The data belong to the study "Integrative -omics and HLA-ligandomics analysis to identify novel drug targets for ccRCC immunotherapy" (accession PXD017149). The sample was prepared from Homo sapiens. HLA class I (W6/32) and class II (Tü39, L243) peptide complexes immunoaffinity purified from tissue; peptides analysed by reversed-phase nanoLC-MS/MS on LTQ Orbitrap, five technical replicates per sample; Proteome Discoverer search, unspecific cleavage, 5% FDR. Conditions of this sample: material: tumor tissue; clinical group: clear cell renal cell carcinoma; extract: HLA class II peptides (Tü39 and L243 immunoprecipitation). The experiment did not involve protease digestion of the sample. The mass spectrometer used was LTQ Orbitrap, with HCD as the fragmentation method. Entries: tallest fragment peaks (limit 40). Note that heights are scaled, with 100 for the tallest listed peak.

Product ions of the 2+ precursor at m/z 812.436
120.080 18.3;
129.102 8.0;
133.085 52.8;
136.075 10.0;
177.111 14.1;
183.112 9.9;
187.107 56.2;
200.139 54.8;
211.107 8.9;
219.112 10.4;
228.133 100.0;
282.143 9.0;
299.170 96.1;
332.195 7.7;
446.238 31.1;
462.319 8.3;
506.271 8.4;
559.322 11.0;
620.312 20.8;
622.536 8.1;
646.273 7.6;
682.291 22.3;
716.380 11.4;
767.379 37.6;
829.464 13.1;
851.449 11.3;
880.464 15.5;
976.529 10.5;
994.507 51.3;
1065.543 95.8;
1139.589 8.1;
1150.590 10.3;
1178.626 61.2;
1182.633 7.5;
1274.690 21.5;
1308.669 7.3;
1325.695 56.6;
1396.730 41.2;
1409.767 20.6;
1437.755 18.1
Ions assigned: 187.107 y2 +PA, 506.271 y4 +RY, 620.312 y5 +N, 767.379 y6 +F, 880.464 y7 +L, 994.507 y8 +N, 1065.543 y9 +A, 1178.626 y10 +I, 1325.695 y11 +F, 1396.730 y12 +A, 228.133 b2 +NL, 299.170 b3 +A, 446.238 b4 +F, 559.322 b5 +I, 1274.690 b11, 1437.755 b12 +Y, 1308.669 y11-NH3, 211.107 b2-NH3, 282.143 b3-NH3, 200.139 a2, 1409.767 a12, 219.112 int(AF), 332.195 int(LAF), 120.080 imm. F, 136.075 imm. Y
Call: NLAFIANLFNRYPA, 99%
Mods: none
Molecular formula: C77H114N20O19
Share of listed intensity explained: 81%
Bonds covered: 11 of 13
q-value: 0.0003
Observed mass: 1622.857 Da